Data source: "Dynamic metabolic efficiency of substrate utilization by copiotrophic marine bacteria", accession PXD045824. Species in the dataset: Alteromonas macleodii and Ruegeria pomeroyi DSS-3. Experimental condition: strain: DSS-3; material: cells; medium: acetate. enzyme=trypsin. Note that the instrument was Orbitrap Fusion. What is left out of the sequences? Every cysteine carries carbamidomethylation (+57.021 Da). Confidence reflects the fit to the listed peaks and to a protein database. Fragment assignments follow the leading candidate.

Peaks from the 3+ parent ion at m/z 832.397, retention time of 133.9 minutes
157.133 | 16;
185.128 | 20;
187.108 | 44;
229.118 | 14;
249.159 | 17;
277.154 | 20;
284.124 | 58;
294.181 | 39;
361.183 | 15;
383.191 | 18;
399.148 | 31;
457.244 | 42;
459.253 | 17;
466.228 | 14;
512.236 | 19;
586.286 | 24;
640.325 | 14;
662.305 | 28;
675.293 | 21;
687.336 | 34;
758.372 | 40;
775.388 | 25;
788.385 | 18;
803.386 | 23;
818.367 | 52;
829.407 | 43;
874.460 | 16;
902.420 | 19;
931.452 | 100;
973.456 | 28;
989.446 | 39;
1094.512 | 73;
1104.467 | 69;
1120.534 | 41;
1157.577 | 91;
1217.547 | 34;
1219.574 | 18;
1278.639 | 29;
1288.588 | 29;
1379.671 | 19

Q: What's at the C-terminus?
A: Lysine, K.

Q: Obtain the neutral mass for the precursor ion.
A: The calculation (m/z − 1.00728) × 3 returns 2494.169 Da.

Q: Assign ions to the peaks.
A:
y2+ 294.181
y3+ 457.244
y4+ 586.286
y5+ 687.336
y6+ 758.372
y7+ 829.407
y8+ 989.446
y9+ 1104.467
y10+ 1217.547
y11+ 1288.588
b8+ 818.367
b9+ 931.452
b9++ 466.228
b10+ 1094.512
b12+ 1278.639
y2-NH3+ 277.154
internal LA-CO 157.133
internal LA 185.128
internal DI 229.118
internal PGE 284.124
internal PGED 399.148
internal PGEDI 512.236

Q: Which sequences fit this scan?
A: {"AGYKPGEDIYLALDCAATEYFK": "99%"}

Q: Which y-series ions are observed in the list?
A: y2, y3, y4, y5, y6, y7, y8, y9, y10 and y11.

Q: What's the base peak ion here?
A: The signal at m/z 931.452 corresponds to b9+, namely the first 9 residues (AGYKPGEDI), charge 1+.